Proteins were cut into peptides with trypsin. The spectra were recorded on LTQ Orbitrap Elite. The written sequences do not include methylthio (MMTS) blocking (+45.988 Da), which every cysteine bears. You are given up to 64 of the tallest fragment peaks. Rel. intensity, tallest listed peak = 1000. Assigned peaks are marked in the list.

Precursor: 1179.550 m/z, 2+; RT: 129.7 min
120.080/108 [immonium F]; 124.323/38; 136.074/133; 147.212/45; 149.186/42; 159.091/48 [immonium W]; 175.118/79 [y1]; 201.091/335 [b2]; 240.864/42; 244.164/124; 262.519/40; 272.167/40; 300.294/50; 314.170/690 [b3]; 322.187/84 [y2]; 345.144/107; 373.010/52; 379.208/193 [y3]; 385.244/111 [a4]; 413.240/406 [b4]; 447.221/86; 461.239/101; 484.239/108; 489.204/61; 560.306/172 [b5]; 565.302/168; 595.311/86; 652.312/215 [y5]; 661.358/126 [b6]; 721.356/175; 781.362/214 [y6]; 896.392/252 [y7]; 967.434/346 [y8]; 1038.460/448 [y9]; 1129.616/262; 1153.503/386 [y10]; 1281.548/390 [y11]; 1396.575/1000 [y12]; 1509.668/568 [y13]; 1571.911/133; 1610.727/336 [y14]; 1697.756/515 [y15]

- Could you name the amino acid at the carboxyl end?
  Arginine (R).

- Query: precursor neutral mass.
  2357.085 Da, the result of (m/z minus 1.00728) times 2.

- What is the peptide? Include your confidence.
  {"AEIVFTSTLDQDAADESWGFR": "secure"}

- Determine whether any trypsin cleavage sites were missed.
  No.